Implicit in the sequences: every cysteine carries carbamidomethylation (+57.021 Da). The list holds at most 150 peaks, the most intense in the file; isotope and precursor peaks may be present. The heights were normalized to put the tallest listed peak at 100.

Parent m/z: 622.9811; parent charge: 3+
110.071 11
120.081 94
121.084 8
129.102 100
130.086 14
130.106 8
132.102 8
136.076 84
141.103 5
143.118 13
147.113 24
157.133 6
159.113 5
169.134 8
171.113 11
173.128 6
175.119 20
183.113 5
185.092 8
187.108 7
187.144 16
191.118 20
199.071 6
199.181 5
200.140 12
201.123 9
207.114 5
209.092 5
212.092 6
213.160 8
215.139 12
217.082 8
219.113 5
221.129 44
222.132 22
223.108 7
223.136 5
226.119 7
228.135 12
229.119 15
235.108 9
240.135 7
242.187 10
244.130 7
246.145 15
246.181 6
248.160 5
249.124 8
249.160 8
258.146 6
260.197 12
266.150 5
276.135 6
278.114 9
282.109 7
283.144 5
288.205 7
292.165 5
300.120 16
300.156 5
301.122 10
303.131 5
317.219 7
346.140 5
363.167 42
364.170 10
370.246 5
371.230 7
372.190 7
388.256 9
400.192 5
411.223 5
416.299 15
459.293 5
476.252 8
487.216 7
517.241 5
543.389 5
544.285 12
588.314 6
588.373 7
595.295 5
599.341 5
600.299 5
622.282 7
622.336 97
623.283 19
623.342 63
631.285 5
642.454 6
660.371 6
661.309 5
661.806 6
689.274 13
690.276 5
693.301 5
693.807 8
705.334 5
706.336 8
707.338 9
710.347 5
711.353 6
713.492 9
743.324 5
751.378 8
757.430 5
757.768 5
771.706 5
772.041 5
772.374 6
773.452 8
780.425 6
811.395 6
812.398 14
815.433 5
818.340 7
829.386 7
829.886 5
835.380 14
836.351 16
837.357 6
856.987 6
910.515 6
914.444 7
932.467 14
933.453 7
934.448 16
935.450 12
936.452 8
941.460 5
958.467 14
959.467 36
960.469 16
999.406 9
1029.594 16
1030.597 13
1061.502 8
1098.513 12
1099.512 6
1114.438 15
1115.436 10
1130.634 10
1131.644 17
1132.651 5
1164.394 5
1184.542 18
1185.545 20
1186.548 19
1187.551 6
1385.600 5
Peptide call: unidentified
Neutral mass: 1865.921 Da

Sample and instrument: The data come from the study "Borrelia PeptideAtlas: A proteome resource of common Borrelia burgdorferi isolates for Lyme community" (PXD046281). Sample from Borreliella burgdorferi. Proteome resource for common Borrelia burgdorferi isolates, built from total proteome, secretome and membrane proteome datasets of laboratory and infective isolates grown under different conditions. These runs cover B31 in stationary phase, surface-biotinylated membrane proteome of B31-5A4, and a high pH fractionated total proteome of B31-5A4. Sample details: run type: fraction series; strain: B31-5A4; extract: total proteome, high pH reversed-phase fractionation; fraction: fraction 6.